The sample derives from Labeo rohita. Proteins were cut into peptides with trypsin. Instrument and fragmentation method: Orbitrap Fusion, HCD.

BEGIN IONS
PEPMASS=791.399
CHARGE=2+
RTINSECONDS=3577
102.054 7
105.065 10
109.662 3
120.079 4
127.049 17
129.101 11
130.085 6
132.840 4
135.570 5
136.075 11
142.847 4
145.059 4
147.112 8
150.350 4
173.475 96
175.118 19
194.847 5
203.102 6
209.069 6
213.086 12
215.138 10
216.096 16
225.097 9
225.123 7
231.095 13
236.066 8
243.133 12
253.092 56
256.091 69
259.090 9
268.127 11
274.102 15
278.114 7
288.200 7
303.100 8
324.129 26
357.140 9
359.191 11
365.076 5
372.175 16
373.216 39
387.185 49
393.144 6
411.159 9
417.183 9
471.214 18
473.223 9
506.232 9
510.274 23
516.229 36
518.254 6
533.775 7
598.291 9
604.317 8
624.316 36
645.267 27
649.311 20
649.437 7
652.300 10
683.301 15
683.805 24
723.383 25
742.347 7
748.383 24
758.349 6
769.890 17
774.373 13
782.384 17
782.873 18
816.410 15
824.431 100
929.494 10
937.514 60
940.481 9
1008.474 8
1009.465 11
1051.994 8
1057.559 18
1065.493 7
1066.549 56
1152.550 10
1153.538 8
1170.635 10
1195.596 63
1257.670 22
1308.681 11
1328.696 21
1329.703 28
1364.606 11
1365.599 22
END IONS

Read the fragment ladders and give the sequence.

The precursor, m/z 791.399 with charge state 2+, has neutral mass 1580.783 Da.

The y ladder begins at 19.018 (water plus a proton) and is read from the C-terminus:
y1 175.118: +156.100 = R
y3 373.216: +198.098 = a gap, perhaps P + T
y4 510.274: +137.058 = H
y5 624.316: +114.042 = N
y6 723.383: +99.067 = V
y7 824.431: +101.048 = T
y8 937.514: +113.083 = L/I
y9 1066.549: +129.035 = E
y10 1195.596: +129.047 = E
y11 1308.681: +113.085 = L/I
Remainder from the last y ion to MH+: 273.11 = a gap, perhaps C(+57.02) + L/I, or S + W

The b ladder begins at 1.007 (a proton) and is read from the N-terminus:
b? 145.059: +144.052 = a gap, perhaps G + S
b? 274.102: +129.043 = E
b? 387.185: +113.083 = L/I
b? 516.229: +129.044 = E
b? 645.267: +129.038 = E
b? 758.349: +113.082 = L/I

Result: (144.052 Da)ELEELTVNH(198.098 Da)R, incomplete where a mass is shown. L = Leu or Ile.

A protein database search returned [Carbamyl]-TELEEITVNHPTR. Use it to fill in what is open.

144.052 = [Carbamyl]-T (calculated 144.053)
198.098 = PT (calculated 198.100)
Whole peptide: calculated 1580.779 Da, measured 1580.783.

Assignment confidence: 90%
Peak assignments: immonium E at 102.054; b_1 at 145.059; y_1 at 175.118; internal IT at 215.138; internal EL-H2O at 225.123; internal EE-CO at 231.095; internal EL at 243.133; b_2-H2O at 256.091; internal EE at 259.090; b_2 at 274.102; a_3 at 359.191; internal ELE at 372.175; y_3 at 373.216; b_3 at 387.185; internal EEIT at 473.223; y_4 at 510.274; b_4 at 516.229; y_5 at 624.316; b_5 at 645.267; y_6 at 723.383; b_6 at 758.349; parent-H2O^2 at 782.384; parent-NH3^2 at 782.873; y_7 at 824.431; y_8 at 937.514; y_9 at 1066.549; y_10 at 1195.596; y_11 at 1308.681